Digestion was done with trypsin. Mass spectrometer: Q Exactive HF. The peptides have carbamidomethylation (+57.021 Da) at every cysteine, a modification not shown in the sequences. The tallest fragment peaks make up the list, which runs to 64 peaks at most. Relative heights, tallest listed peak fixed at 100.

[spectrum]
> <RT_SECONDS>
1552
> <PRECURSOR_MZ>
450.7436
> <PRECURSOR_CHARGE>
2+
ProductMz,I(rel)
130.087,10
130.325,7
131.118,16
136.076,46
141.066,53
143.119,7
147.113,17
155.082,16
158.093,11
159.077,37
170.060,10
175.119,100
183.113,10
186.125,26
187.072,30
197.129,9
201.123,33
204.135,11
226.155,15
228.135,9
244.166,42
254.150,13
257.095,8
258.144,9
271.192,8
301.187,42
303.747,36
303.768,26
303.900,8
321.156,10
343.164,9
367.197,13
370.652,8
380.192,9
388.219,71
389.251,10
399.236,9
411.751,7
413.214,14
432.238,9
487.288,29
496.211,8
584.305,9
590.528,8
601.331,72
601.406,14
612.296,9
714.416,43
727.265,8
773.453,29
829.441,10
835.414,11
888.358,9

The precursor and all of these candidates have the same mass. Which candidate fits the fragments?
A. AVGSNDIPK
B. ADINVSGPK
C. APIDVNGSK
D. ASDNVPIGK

B
Matches (b and y ions) = 4 for A, 9 for B, 2 for C and 4 for D.

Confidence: 99%
Ions assigned:
  147.113 y(1)
  244.166 y(2)
  301.187 y(3)
  388.219 y(4)
  487.288 y(5)
  601.331 y(6)
  714.416 y(7)
  829.441 y(8)
  187.072 b(2)
  130.087 y(1)-17
  226.155 y(2)-18
  584.305 y(6)-17
  159.077 a(2)
  343.164 int DIN